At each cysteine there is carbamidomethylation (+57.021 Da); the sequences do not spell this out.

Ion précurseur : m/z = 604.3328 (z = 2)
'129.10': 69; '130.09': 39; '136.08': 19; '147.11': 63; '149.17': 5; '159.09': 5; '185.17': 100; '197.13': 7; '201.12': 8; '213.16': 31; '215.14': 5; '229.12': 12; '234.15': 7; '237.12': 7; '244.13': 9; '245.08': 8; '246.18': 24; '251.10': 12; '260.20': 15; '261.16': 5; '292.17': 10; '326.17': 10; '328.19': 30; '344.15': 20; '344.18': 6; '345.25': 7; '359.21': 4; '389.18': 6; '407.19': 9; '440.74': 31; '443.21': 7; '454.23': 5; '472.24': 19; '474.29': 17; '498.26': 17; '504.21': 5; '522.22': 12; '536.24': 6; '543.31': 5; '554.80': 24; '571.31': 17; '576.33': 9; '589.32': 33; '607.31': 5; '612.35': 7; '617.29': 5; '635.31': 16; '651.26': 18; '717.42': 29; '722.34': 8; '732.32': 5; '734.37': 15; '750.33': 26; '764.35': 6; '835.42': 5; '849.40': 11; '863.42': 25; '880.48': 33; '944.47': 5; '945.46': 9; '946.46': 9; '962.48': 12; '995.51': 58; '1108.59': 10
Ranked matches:
* VLDYKDEVVK: 99%
Mods: none | Formula: C55H90N12O18 | Monoisotopic mass: 1206.6496 Da | Precursor error: +1.2 ppm | Matched intensity: 80% | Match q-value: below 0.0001 | Precursor neutral mass: 1206.651 Da | Residues whose order the peaks leave open: none
Assignments: 129.10 y1-H2O; 130.09 y1-NH3; 136.08 immonium Y; 147.11 y1; 185.17 a2; 201.12 internal-LD-CO; 213.16 b2; 229.12 internal-LD; 244.13 internal-KD; 245.08 internal-DE; 246.18 y2; 292.17 internal-YK; 328.19 b3; 344.15 internal-DEV; 345.25 y3; 359.21 y6++; 407.19 internal-DYK; 440.74 y7++; 443.21 internal-DEVV; 472.24 internal-KDEV; 474.29 y4; 498.26 y8++; 522.22 internal-DYKD; 536.24 internal-YKDE; 554.80 y9++; 571.31 y5-H2O; 589.32 y5; 717.42 y6; 734.37 b6; 835.42 a7; 863.42 b7; 880.48 y7; 944.47 b8-H2O; 945.46 b8-NH3; 946.46 b8-NH3 isotope; 962.48 b8; 995.51 y8; 1108.59 y9

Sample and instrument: Organism of origin: Fusobacterium nucleatum subsp. nucleatum ATCC 23726. Recorded for this sample: strain: ATCC 23726; material: cells; genome: NZ_CP028109.1. For digestion, trypsin was used. These are HCD spectra acquired on Orbitrap Fusion.